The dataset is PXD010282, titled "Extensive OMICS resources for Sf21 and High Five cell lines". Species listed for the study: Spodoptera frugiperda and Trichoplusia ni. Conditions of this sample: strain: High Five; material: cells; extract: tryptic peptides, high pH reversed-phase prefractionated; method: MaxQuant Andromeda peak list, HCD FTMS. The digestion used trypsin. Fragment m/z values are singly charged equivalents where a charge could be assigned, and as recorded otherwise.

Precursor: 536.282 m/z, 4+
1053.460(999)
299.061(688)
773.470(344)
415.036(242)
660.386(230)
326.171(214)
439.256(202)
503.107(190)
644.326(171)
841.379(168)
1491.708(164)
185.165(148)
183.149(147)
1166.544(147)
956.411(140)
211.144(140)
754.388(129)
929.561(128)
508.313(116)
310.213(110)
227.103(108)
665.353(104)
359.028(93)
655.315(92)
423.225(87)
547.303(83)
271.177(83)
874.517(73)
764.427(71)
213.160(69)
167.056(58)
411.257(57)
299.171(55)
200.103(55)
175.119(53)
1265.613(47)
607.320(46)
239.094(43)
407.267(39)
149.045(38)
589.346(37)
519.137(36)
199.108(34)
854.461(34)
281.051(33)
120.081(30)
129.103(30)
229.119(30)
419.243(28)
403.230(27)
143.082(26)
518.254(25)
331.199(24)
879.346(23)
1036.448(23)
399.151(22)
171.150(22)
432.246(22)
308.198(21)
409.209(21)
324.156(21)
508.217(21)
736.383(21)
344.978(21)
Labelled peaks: 175.119 y1 | 403.230 y3 | 518.254 y4 | 655.315 y5 | 841.379 y7 | 956.411 y8 | 1053.460 y9 | 1166.544 y10 | 1265.613 y11 | 1491.708 y13 | 213.160 b2 | 310.213 b3 | 185.165 a2 | 326.171 int. VEP | 399.151 int. PDGE | 439.256 int. PIVE | 665.353 int. PIVEPE
Best candidate: IVPIVEPEVLPDGEHDLDR (high, 99%)
PTMs: none | Bond coverage: 12 of 18 | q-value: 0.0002 | Neutral mass: 2141.099 Da